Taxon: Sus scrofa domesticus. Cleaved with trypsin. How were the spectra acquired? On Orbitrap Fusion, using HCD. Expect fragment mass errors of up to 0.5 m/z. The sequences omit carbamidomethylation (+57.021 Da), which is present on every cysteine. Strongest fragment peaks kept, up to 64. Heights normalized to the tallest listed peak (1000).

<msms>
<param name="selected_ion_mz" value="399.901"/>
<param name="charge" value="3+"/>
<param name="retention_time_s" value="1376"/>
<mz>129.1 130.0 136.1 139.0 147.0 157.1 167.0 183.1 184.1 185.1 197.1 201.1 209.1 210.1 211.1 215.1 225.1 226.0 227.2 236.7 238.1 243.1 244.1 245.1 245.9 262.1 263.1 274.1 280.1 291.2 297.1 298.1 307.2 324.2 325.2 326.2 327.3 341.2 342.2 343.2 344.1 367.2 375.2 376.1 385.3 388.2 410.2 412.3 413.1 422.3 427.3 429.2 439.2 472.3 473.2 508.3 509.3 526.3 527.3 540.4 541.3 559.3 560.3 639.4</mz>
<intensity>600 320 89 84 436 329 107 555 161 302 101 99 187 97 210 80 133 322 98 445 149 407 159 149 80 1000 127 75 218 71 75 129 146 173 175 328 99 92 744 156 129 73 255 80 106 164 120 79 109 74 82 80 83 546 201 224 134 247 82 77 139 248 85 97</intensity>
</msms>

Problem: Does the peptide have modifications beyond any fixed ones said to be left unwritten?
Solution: Nope.

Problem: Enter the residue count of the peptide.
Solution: Peptide length = 11 residues.

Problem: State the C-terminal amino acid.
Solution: Lysine, symbol K.

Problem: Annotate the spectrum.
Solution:
y1 +K	147.0
y2 +D	262.1
y3 +I	375.2
y4 +P	472.3
y4^2	236.7
y5 +S	559.3
y5^2	280.1
b2 +NK	243.1
b3 +V	342.2
b4 +P	439.2
b6 +SL	639.4
b8^2 +SP	412.3
y1-H2O	129.1
b2-H2O	225.1
b3-H2O	324.2
b4-NH3	422.3
a2	215.1
b5 or b10^2	526.3
y3 13C	376.1
y4 13C	473.2
y5 13C	560.3

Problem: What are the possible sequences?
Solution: NKVPSLSPIDK - high

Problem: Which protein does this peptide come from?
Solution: Unconventional myosin-Ib (MYO1B, A0A8D0SUA8), residues 887 to 897; number of other genes with the same peptide: 7.

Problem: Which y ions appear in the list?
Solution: y1, y2, y3, y4 and y5.

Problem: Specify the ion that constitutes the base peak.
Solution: m/z 262.1 represents y2, namely the last 2 residues (DK), charge 1+.

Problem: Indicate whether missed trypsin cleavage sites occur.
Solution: 1, located after K2.